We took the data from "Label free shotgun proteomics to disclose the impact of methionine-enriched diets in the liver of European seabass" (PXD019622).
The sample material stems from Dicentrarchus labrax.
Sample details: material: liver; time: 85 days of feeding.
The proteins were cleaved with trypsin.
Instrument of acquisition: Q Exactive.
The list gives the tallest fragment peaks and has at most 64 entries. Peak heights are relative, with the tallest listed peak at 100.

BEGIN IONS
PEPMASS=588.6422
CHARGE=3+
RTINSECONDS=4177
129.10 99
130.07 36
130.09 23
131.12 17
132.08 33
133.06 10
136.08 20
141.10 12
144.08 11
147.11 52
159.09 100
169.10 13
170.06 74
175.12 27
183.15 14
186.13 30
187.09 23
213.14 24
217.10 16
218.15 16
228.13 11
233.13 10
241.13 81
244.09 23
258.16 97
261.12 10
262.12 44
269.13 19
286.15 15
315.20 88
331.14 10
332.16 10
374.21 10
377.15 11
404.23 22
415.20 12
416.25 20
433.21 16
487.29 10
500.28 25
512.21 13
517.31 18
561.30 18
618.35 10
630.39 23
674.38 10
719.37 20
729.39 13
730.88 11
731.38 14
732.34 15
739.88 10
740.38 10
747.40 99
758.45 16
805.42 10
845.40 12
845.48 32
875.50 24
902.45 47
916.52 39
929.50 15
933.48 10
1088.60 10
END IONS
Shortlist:
- WVQDFNVKPYATPAK, confident, 99%
Elemental formula: C84H122N20O22
Theoretical neutral mass: 1762.9043 Da
Error: +0.3 ppm
Explained intensity: 47%
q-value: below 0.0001
Precursor neutral mass: 1762.905 Da
Peak labels: 129.10 (y1-H2O), 130.09 (y1-NH3), 136.08 (imm Y), 147.11 (y1), 159.09 (imm W), 218.15 (y2), 258.16 (a2), 286.15 (b2), 315.20 (y3), 332.16 (int(PYA)), 374.21 (y7++), 377.15 (int(DFN)), 416.25 (y4), 433.21 (int(PYAT)), 487.29 (y5), 512.21 (b4-NH3), 618.35 (y11++), 729.39 (y7-H2O), 730.88 (y13-H2O++), 731.38 (y13-NH3++), 739.88 (y13++), 740.38 (y13++ 13C), 747.40 (y7), 875.50 (y8), 1088.60 (y10)
Apparently also in the isolation window: FNASQLITQR [z=2] - 175.12 (y1), 262.12 (b2), 404.23 (y3), 517.31 (y4), 630.39 (y5), 845.48 (y7), 916.52 (y8)